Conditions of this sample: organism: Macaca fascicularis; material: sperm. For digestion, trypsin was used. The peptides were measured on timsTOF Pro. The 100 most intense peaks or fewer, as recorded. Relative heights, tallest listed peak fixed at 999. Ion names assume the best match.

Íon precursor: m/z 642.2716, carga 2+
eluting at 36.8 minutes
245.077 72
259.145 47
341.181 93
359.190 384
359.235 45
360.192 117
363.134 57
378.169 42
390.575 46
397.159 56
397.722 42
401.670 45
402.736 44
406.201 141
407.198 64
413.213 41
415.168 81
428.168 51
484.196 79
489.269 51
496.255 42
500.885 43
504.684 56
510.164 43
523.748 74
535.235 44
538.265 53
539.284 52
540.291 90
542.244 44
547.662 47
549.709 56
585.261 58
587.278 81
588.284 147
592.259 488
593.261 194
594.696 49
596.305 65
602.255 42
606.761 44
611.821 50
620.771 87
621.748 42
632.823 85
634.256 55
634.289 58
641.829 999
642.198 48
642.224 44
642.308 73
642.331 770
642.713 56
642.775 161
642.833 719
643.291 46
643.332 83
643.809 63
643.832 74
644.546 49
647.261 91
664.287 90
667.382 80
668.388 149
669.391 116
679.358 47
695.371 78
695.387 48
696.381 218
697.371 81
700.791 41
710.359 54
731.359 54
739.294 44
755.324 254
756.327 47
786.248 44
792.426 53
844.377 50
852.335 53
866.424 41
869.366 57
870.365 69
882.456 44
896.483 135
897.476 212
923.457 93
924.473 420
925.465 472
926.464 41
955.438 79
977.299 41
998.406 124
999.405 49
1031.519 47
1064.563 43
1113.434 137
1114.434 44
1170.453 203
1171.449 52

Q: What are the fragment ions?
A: y4 (406.201) | y6 (592.259) | y7 (755.324) | y7++ (378.169) | y8 (869.366) | y9 (998.406) | y10 (1113.434) | y11 (1170.453) | y8-NH3 (852.335) | y6 13C (593.261) | y7 13C (756.327) | y9 13C (999.405) | y10 13C (1114.434) | y11 13C (1171.449)

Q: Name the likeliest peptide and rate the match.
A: IGDENYGEGSSR - almost certain